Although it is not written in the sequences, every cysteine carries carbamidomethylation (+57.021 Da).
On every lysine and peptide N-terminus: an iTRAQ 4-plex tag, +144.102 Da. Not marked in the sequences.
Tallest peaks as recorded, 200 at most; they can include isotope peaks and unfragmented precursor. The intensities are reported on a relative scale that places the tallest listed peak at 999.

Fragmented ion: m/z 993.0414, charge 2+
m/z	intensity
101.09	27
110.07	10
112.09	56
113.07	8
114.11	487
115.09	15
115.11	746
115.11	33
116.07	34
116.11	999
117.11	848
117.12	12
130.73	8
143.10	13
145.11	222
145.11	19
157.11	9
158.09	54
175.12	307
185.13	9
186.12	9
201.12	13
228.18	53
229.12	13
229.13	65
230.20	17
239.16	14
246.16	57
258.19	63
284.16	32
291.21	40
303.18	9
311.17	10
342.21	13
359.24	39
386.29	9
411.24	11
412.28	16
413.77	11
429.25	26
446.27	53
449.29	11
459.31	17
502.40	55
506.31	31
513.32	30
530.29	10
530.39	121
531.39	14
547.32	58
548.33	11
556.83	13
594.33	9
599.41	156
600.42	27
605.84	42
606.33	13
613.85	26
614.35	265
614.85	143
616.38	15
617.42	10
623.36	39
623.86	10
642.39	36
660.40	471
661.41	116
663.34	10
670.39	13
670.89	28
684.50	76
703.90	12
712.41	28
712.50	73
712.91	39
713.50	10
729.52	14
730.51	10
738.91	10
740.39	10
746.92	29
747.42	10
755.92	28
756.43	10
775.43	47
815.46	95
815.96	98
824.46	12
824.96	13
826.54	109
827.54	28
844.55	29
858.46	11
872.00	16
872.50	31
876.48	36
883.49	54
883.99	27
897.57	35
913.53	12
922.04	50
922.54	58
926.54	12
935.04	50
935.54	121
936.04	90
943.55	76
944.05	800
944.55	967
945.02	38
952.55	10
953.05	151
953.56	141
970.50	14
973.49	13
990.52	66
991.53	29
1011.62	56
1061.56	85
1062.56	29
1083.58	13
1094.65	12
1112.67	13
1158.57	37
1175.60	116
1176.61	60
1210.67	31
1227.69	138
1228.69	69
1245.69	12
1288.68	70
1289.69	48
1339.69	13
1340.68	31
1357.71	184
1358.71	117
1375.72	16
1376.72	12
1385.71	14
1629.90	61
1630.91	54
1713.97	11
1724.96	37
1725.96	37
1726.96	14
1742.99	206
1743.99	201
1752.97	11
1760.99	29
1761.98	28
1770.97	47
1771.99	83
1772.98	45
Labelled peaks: 112.09 [imm(R-17)] | 114.11 [tag reporter] | 115.11 [tag reporter] | 115.11 [tag reporter] | 116.11 [tag reporter] | 117.11 [tag reporter] | 117.12 [tag reporter] | 145.11 [intact tag] | 157.11 [y1-18] | 158.09 [y1-17] | 175.12 [y1] | 185.13 [int LA] | 201.12 [int SL] | 229.12 [int DI] | 229.13 [y2-17] | 230.20 [a1] | 246.16 [y2] | 258.19 [b1] | 342.21 [y3-17] | 359.24 [y3] | 429.25 [y4-17] | 446.27 [y4] | 502.40 [a2] | 506.31 [b7-98^2+] | 530.29 [y5-17] | 530.39 [b2] | 531.39 [b2 isotope] | 547.32 [y5] | 548.33 [y5 isotope] | 556.83 [b8-98^2+] | 599.41 [b3-98] | 600.42 [b3-98 isotope] | 614.35 [b9-98^2+] | 614.85 [b9-98^2+ isotope] | 642.39 [y6-18] | 660.40 [y6] | 661.41 [y6 isotope] | 663.34 [b9^2+] | 670.89 [b10-98^2+] | 712.50 [b4-98] | 713.50 [b4-98 isotope] | 775.43 [y7] | 815.46 [y14-98^2+] | 815.96 [y14-98^2+ isotope] | 826.54 [b5-98] | 827.54 [b5-98 isotope] | 858.46 [y8-18] | 876.48 [y8] | 897.57 [b6-98] | 944.05 [p-98^2+] | 944.55 [p-98^2+ isotope] | 973.49 [y9-17] | 990.52 [y9] | 991.53 [y9 isotope] | 1011.62 [b7-98] | 1061.56 [y10] | 1062.56 [y10 isotope] | 1112.67 [b8-98] | 1158.57 [y11-17] | 1175.60 [y11] | 1176.61 [y11 isotope] | 1227.69 [b9-98] | 1228.69 [b9-98 isotope] | 1288.68 [y12] | 1289.69 [y12 isotope] | 1357.71 [y13-98] | 1358.71 [y13-98 isotope] | 1629.90 [y14-98] | 1630.91 [y14-98 isotope]
Suggested sequence: LKS(ph)LNANTDITSLAR
P(correct): 99%
Modified residues: phosphorylation on S3
Share of listed intensity explained: 77%
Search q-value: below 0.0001
From protein: Kinesin-associated protein 3 (Kifap3, P70188)
Position in protein: 58-72
Species: Mus musculus
Observed mass: 1984.068 Da

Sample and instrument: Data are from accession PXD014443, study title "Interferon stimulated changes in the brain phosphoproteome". In terms of species, the sample is from Mus musculus. Sample conditions: material: primary astrocytes; extract: singly phosphorylated peptides; fraction: 2. The peptides result from digestion with trypsin. Acquisition was done on Q Exactive.